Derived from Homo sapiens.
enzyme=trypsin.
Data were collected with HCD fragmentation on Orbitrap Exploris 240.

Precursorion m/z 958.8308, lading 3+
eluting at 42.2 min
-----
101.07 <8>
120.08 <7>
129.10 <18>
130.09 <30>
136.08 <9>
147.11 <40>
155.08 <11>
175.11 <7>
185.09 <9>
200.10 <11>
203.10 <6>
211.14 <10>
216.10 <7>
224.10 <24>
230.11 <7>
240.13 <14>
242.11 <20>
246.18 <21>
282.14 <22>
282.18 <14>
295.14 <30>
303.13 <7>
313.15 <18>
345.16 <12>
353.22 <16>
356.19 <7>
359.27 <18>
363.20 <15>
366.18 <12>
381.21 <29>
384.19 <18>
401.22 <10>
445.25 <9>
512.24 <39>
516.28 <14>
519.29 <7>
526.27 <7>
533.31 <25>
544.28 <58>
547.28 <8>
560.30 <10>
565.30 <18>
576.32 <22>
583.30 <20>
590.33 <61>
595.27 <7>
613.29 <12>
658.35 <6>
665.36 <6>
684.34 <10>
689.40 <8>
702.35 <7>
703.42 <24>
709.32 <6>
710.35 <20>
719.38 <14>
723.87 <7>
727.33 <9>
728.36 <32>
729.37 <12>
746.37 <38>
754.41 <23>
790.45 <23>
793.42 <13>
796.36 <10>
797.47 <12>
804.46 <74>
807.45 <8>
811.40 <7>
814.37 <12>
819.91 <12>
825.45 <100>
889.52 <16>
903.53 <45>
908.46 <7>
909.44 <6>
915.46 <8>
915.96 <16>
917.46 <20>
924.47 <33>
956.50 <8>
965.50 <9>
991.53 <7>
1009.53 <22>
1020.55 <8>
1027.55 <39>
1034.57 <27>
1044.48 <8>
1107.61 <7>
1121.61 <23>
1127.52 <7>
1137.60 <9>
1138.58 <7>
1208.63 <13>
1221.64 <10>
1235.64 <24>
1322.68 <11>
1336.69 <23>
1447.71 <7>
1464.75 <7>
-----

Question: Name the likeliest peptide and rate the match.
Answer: TTPPSVYPLAPGSAAQTNSMVTLGC(+71.04)LVK
Chance of being right: 0.90
Next best: n/a

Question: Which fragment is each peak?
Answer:
101.07 → imm(Q)
129.10 → y1-H2O+
130.09 → y1-NH3+
136.08 → imm(Y)
147.11 → y1+
155.08 → internal PG
175.11 → a2+
185.09 → b2-H2O+
200.10 → internal AQ
203.10 → b2+
211.14 → internal PL
216.10 → internal TN
224.10 → internal PGS-H2O
230.11 → internal QT
242.11 → internal PGS
246.18 → y2+
282.14 → b3-H2O+
282.18 → internal PLA
303.13 → internal TNS
313.15 → internal APGS
345.16 → internal LGC(+71.04)
359.27 → y3+
381.21 → internal PPSV
384.19 → internal PGSAA
445.25 → internal YPLA
512.24 → internal PGSAAQ
516.28 → y4-NH3+
533.31 → y4+
544.28 → internal PPSVY
565.30 → b6-H2O+
583.30 → b6+
590.33 → y5+
703.42 → y6+
723.87 → y13-H2O++
728.36 → b7-H2O+
746.37 → b7+
804.46 → y7+
903.53 → y8+
915.46 → y18-H2O++
915.96 → y18-NH3++
924.47 → y18++
956.50 → b9+
1009.53 → b10-H2O+
1027.55 → b10+
1034.57 → y9+
1121.61 → y10+
1235.64 → y11+
1336.69 → y12+
1447.71 → y13-NH3+
1464.75 → y13+